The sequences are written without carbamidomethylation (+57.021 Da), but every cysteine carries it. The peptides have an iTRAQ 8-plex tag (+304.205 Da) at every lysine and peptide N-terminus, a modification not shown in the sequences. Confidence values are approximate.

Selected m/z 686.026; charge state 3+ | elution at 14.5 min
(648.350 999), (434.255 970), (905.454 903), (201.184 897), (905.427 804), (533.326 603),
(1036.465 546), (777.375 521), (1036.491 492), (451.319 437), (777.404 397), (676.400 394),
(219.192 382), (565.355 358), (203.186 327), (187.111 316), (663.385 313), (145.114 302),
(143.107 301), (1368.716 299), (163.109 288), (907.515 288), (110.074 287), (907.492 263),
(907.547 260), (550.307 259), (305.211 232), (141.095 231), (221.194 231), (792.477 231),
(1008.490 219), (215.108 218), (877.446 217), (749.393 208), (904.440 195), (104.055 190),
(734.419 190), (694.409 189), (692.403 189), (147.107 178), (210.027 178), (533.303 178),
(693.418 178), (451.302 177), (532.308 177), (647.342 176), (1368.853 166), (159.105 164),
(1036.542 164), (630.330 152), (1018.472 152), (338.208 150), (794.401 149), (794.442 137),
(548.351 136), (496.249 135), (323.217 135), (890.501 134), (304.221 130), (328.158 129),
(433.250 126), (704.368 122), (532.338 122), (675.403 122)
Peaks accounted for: y1 +K 451.319, y2 +N 565.355, y3 +Q 693.418, y4 +V 792.477, y5 +N(+0.98) 907.515, b1 +E 434.255, b2 +V 533.326, b3 +D 648.350, b4 +E 777.404, b5 +Q 905.454, b6 +M 1036.491, y3-NH3 676.400, y5-NH3 890.501, b3-H2O 630.330, b6-H2O 1018.472, a4 749.393, a6 1008.490, imm M 104.055, intact tag 305.211
Call: EVDEQMIN(+0.98)VQNK
Posterior probability: 50%
Could also be: EVDEQMLN(+0.98)VQNK (50%)

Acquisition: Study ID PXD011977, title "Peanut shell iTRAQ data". The sample originates from Arachis hypogaea. The sample: run type: fraction series; material: shell; extract: high-pH reversed-phase peptide fraction; itraq channels: mixed treatment conditions. The digesting enzyme was trypsin. Instrument of acquisition: TripleTOF 5600.